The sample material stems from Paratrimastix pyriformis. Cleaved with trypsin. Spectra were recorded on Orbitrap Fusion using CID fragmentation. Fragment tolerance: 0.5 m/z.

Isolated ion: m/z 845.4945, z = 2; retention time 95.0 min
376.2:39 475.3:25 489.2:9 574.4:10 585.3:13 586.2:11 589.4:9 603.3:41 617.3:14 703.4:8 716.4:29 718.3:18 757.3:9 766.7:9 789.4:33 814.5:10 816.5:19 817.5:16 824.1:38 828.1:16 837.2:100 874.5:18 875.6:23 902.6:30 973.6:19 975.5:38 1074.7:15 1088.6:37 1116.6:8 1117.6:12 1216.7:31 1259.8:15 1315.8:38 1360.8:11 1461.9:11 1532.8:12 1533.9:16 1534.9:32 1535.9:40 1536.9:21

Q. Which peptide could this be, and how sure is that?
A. [TMT6plex]-AGLNSSDIEVVK[TMT6plex]
Assignment confidence: firm

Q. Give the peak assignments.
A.
y1	376.2
y2	475.3
y3	574.4
y4	703.4
y5	816.5
b4	585.3
b7	874.5
b9	1116.6
y8-NH3 or a9	1088.6